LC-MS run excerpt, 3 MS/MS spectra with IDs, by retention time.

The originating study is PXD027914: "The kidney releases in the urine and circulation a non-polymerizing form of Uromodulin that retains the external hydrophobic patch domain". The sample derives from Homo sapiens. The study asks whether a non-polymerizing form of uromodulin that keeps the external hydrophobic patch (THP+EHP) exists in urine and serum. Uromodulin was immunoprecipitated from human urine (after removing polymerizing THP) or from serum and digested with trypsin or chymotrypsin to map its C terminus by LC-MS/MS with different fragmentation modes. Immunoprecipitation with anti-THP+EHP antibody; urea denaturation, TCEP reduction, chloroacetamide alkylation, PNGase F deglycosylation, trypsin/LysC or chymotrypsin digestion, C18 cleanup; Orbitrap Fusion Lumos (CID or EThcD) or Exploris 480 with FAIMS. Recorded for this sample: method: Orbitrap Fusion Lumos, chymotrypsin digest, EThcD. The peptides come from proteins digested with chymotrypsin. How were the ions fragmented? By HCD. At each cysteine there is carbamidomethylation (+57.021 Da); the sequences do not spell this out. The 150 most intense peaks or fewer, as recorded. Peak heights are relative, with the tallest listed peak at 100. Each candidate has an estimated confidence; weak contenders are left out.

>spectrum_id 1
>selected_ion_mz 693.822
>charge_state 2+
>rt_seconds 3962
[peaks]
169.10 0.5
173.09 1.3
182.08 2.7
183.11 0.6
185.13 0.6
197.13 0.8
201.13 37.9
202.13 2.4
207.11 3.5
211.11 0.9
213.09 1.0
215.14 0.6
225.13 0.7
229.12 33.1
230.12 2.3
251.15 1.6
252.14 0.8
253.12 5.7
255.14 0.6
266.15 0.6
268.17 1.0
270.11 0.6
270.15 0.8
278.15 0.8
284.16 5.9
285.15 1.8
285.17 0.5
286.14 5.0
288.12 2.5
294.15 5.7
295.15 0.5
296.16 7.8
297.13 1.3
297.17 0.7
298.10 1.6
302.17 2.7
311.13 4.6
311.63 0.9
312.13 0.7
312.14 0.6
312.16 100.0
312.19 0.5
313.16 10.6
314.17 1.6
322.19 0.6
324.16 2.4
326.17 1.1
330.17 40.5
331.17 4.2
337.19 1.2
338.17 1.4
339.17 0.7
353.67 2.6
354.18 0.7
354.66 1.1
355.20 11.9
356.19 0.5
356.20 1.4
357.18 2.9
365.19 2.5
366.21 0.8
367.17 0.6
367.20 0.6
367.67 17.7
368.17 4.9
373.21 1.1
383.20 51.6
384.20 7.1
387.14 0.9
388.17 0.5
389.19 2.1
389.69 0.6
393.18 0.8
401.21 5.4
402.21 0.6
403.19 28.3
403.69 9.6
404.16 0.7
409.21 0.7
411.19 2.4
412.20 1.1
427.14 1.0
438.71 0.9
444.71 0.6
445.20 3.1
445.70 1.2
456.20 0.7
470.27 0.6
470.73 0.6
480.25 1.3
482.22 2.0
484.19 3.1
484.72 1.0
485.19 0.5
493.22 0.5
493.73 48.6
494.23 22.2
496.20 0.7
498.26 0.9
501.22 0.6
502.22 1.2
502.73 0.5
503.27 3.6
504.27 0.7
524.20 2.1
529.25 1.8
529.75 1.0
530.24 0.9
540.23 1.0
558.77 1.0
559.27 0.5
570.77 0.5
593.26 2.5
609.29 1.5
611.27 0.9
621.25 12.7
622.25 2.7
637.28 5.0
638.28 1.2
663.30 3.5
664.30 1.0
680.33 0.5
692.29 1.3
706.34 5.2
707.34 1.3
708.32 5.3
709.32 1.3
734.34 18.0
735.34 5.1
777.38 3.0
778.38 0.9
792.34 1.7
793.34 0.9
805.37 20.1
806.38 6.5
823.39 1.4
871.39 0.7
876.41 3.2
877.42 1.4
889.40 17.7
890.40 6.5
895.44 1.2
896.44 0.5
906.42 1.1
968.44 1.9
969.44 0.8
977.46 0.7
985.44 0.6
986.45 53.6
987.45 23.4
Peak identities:
m/z 312.16: b3-H2O
m/z 986.45: y8
m/z 383.20: b4-H2O
m/z 493.73: y8++
m/z 330.17: b3
m/z 201.13: a2
m/z 229.12: b2
m/z 987.45: y8 M+1
m/z 494.23: y8++ M+1
m/z 734.34: int PPECHL
m/z 889.40: y7
m/z 621.25: int PPECH
m/z 313.16: b3-H2O M+1
m/z 384.20: b4-H2O M+1
m/z 890.40: y7 M+1
m/z 253.12: y2
m/z 401.21: b4
m/z 708.32: int PECHLA
m/z 706.34: b7-H2O
m/z 735.34: int PPECHL M+1
m/z 637.28: int PECHL
m/z 331.17: b3 M+1
m/z 503.27: y4
m/z 663.30: y5
m/z 445.20: y7++
m/z 484.19: int PPEC
m/z 622.25: int PPECH M+1
m/z 302.17: a3
m/z 182.08: y1
m/z 411.19: int CHL
m/z 324.16: int PPE
m/z 202.13: a2 M+1
m/z 230.12: b2 M+1
m/z 524.20: int PECH
m/z 482.22: int CHLA
m/z 968.44: y8-H2O
m/z 529.25: y9++
m/z 792.34: y6
m/z 298.10: int CH
m/z 251.15: int HL
m/z 707.34: b7-H2O M+1
m/z 709.32: int PECHLA M+1
m/z 480.25: b5-H2O
m/z 173.09: int TA
m/z 445.70: y7++ M+1
m/z 638.28: int PECHL M+1
m/z 502.22: b9-H2O++
m/z 373.21: a4
m/z 558.77: b10-H2O++
m/z 664.30: y5 M+1
m/z 540.23: int ECHL
m/z 529.75: y9++ M+1
m/z 427.14: int ECH
m/z 484.72: y8-H2O++
m/z 387.14: int PEC
m/z 211.11: b2-H2O
m/z 793.34: y6 M+1
m/z 498.26: b5
m/z 969.44: y8-H2O M+1
m/z 197.13: int LT-H2O
m/z 366.21: y3
m/z 270.15: int TAP
m/z 252.14: int TAP-H2O
m/z 504.27: y4 M+1
m/z 871.39: y7-H2O
m/z 402.21: b4 M+1
m/z 470.27: a5
m/z 266.15: int APP
m/z 322.19: int HLA
m/z 215.14: int LT
m/z 185.13: int LA
m/z 367.20: int TAPP
m/z 169.10: int AP
m/z 570.77: y10-H2O++
m/z 502.73: b9-H2O++ M+1
m/z 485.19: int PPEC M+1
m/z 559.27: b10-H2O++ M+1
Best candidate: N[+0.9840]LTAPPECHLAY
Probability: 99%
Not ruled out: -
Mods: deamidation on N1 | Matched intensity: 75% | Bond coverage: 10 of 11 | Source protein: Uromodulin (UMOD, P07911) | Taxon: Homo sapiens

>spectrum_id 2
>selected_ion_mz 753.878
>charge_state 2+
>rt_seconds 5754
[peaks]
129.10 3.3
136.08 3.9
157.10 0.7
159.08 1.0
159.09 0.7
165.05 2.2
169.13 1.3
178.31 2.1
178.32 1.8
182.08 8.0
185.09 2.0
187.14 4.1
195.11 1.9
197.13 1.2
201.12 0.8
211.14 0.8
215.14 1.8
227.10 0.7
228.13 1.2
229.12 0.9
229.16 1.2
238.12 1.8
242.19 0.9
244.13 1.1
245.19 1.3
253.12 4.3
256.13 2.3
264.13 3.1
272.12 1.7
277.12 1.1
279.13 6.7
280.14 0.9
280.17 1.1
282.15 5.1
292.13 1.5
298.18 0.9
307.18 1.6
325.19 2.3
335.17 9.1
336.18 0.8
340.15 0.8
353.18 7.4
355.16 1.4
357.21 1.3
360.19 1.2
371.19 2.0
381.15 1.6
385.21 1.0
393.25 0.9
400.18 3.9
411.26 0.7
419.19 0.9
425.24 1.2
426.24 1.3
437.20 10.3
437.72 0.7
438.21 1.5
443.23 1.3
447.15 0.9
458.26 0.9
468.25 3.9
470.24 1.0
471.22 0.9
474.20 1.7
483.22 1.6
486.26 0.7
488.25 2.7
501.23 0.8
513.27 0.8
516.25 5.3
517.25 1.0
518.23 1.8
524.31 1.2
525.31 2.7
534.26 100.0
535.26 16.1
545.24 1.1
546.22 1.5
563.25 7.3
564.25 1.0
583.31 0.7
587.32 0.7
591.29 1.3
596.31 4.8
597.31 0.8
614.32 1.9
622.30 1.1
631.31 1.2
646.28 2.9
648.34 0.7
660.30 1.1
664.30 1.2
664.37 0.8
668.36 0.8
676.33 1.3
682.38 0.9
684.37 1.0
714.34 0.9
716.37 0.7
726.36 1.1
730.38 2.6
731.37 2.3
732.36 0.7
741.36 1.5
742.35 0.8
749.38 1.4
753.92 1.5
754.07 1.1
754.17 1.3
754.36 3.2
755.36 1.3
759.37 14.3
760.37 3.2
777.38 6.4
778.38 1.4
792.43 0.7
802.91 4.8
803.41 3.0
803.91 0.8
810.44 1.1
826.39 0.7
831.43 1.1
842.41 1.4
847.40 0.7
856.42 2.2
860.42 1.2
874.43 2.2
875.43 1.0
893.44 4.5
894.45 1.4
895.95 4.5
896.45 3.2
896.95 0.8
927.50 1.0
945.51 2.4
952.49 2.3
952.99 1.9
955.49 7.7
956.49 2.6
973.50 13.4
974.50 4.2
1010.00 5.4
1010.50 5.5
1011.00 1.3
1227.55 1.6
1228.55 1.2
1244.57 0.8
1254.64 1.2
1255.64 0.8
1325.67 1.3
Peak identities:
m/z 534.26: y5
m/z 535.26: y5 M+1
m/z 759.37: b7-H2O
m/z 973.50: b9
m/z 437.20: y4
m/z 182.08: y1
m/z 955.49: b9-H2O
m/z 353.18: int PPSA
m/z 777.38: b7
m/z 516.25: y5-H2O
m/z 282.15: int PPS
m/z 596.31: b6-H2O
m/z 893.44: y8
m/z 253.12: y2
m/z 974.50: b9 M+1
m/z 187.14: a2
m/z 136.08: imm. Y
m/z 468.25: b5-H2O
m/z 400.18: int N[+0.9840]GVQ
m/z 129.10: int GV-CO
m/z 760.37: b7-H2O M+1
m/z 264.13: int QY-CO
m/z 488.25: int VQYP
m/z 730.38: y7
m/z 956.49: b9-H2O M+1
m/z 945.51: a9
m/z 256.13: int PSA
m/z 731.37: y7 M+1
m/z 874.43: b8
m/z 856.42: b8-H2O
m/z 185.09: int PS
m/z 614.32: b6
m/z 195.11: int PP
m/z 215.14: b2
m/z 238.12: int PSA-H2O
m/z 272.12: int N[+0.9840]GV
m/z 438.21: y4 M+1
m/z 292.13: int QY
m/z 778.38: b7 M+1
m/z 749.38: a7
m/z 894.45: y8 M+1
m/z 1325.67: b13
m/z 197.13: b2-H2O
m/z 360.19: int YPV
m/z 228.13: int VQ
m/z 1254.64: b12
m/z 159.08: int SA
m/z 875.43: b8 M+1
m/z 517.25: y5-H2O M+1
m/z 385.21: int IN[+0.9840]GV
m/z 229.12: int IN[+0.9840]
m/z 419.19: y4-H2O
m/z 458.26: a5
m/z 340.15: y3
m/z 201.12: int IN[+0.9840]-CO
m/z 1255.64: b12 M+1
m/z 597.31: b6-H2O M+1
m/z 486.26: b5
m/z 157.10: int GV
Best candidate: TIN[+0.9840]GVQYPVPPSAY
Probability: 95%
Not ruled out: -
Mods: deamidation on N3 | Matched intensity: 66% | Bond coverage: 10 of 13

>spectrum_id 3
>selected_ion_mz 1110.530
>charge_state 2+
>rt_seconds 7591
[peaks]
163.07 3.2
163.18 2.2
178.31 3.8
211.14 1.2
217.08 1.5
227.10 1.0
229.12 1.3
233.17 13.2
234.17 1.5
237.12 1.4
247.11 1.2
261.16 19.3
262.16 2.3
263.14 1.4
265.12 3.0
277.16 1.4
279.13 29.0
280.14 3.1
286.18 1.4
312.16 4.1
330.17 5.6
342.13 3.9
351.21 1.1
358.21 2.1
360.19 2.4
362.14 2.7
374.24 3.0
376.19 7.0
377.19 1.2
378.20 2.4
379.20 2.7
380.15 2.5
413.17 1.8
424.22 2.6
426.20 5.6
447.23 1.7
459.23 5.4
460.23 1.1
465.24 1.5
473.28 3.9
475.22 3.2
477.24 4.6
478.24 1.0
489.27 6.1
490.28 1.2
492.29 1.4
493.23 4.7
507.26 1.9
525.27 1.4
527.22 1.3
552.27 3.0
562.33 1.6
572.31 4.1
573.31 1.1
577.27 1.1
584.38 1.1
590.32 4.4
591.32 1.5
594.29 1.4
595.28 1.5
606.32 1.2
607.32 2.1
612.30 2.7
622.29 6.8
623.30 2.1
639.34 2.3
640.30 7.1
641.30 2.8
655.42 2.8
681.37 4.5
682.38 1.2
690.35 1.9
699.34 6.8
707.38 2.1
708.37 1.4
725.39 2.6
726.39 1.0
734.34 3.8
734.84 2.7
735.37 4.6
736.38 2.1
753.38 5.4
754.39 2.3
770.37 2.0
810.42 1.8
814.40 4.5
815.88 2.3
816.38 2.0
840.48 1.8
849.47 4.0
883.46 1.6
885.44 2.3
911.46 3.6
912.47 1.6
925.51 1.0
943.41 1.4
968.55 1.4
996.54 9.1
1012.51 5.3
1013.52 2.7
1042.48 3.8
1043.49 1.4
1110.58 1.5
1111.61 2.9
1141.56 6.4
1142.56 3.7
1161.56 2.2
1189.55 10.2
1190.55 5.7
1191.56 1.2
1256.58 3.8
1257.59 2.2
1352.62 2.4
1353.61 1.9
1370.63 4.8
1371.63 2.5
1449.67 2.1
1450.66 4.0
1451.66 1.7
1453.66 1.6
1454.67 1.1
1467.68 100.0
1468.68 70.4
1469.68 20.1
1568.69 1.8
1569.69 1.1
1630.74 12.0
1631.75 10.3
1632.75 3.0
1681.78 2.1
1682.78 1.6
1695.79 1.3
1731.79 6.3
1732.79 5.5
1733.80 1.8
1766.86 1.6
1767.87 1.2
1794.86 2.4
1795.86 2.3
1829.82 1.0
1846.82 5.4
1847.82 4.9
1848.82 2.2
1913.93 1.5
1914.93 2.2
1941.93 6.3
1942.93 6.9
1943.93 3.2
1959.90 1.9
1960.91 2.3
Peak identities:
m/z 1467.68: y12
m/z 1468.68: y12 M+1
m/z 279.13: y2
m/z 1469.68: y12 M+2
m/z 261.16: b2
m/z 233.17: a2
m/z 1630.74: y13
m/z 1631.75: y13 M+1
m/z 376.19: int FLD
m/z 1942.93: b16 M+1
m/z 1141.56: y9
m/z 1731.79: y14
m/z 1941.93: b16
m/z 489.27: b4
m/z 426.20: y3
m/z 330.17: int LDT
m/z 1732.79: y14 M+1
m/z 1846.82: y15
m/z 753.38: b6
m/z 1012.51: y8
m/z 1847.82: y15 M+1
m/z 1370.63: y11
m/z 493.23: int LDTY
m/z 735.37: b6-H2O
m/z 477.24: int FLDT
m/z 681.37: y5
m/z 590.32: b5
m/z 572.31: b5-H2O
m/z 312.16: int LDT-H2O
m/z 1450.66: y12-NH3
m/z 734.34: y12++
m/z 1256.58: y10
m/z 1142.56: y9 M+1
m/z 911.46: y7
m/z 1943.93: b16 M+2
m/z 280.14: y2 M+1
m/z 1632.75: y13 M+2
m/z 374.24: b3
m/z 265.12: int TY
m/z 1013.52: y8 M+1
m/z 734.84: y12++ M+1
m/z 362.14: int DTY-H2O
m/z 725.39: a6
m/z 380.15: int DTY
m/z 1371.63: y11 M+1
m/z 1794.86: b15
m/z 1352.62: y11-H2O
m/z 1795.86: b15 M+1
m/z 262.16: b2 M+1
m/z 754.39: b6 M+1
m/z 815.88: y13++
m/z 1960.91: y16 M+1
m/z 1257.59: y10 M+1
m/z 1848.82: y15 M+2
m/z 1914.93: a16 M+1
m/z 736.38: b6-H2O M+1
m/z 1449.67: y12-H2O
m/z 816.38: y13++ M+1
m/z 507.26: y4-H2O
m/z 1959.90: y16
m/z 1353.61: y11-H2O M+1
m/z 810.42: y6
m/z 1733.80: y14 M+2
m/z 1451.66: y12-NH3 M+1
m/z 1766.86: a15
m/z 562.33: a5
m/z 912.47: y7 M+1
m/z 234.17: a2 M+1
m/z 217.08: int DT
m/z 1913.93: a16
m/z 591.32: b5 M+1
m/z 237.12: int TY-CO
m/z 525.27: y4
m/z 1695.79: b14
m/z 229.12: int LD
m/z 682.38: y5 M+1
m/z 377.19: int FLD M+1
m/z 1767.87: a15 M+1
m/z 247.11: int TY-H2O
m/z 490.28: b4 M+1
m/z 573.31: b5-H2O M+1
m/z 726.39: a6 M+1
m/z 478.24: int FLDT M+1
Best candidate: IFLDTYPNDETTERVFPY
Probability: 99%
Not ruled out: -
Mods: none | Matched intensity: 74% | Bond coverage: 15 of 17 | Source protein: Vesicular integral-membrane protein VIP36 (LMAN2, Q12907) | Taxon: Homo sapiens | Termini: one end was not made by the enzyme